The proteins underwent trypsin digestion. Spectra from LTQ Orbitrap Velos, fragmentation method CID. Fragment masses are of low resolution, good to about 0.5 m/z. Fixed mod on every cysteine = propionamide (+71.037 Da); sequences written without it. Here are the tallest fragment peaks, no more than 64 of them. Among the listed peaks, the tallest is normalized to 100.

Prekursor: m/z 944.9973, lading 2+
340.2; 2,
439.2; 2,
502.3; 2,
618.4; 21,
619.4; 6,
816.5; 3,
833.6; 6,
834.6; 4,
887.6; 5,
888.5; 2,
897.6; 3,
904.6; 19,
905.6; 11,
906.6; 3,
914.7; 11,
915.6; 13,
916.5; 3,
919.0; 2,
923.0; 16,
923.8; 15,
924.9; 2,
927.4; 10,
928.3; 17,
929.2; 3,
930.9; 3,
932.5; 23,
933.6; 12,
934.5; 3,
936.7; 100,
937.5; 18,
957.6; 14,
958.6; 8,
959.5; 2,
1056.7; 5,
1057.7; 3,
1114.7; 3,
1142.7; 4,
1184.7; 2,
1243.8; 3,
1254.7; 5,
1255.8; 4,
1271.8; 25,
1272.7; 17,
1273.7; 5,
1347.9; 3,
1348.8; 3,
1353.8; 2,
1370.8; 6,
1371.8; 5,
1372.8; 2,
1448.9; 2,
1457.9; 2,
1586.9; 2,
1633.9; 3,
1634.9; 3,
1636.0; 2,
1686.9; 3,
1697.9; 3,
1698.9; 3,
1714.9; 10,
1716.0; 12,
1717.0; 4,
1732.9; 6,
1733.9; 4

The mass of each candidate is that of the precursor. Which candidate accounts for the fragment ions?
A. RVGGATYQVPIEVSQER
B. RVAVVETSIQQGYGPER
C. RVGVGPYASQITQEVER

A, sequence RVGGATYQVPIEVSQER. Matching the b and y ions to the spectrum gives 15 for A, 5 for B and 4 for C.

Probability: 99%
Explained peaks: b(12) at 1271.8, b(9) at 932.5, y(5) at 618.4, a(9) at 904.6, b(12) iso1 at 1272.7, y(8) at 957.6, b(9)-NH3 at 915.6, b(9) iso1 at 933.6, b(16) iso1 at 1716.0, b(16) at 1714.9, y(8) iso1 at 958.6, b(13) at 1370.8, y(16) at 1732.9, y(5) iso1 at 619.4, b(8) at 833.6, b(12)-NH3 at 1254.7, y(9) at 1056.7, b(13) iso1 at 1371.8, b(12)-NH3 iso1 at 1255.8, y(16) iso1 at 1733.9, b(11) at 1142.7, b(8) iso1 at 834.6, b(16)-NH3 at 1697.9, b(9)-NH3 iso1 at 916.5, a(12) at 1243.8, y(15) at 1633.9, b(16)-NH3 iso1 at 1698.9, y(9) iso1 at 1057.7, a(11) at 1114.7, y(15) iso1 at 1634.9, b(8)-NH3 at 816.5, a(16) at 1686.9, y(11) at 1347.9, y(4)-NH3 at 502.3, y(12) at 1448.9, y(10) at 1184.7, b(14) at 1457.9, b(13)-NH3 at 1353.8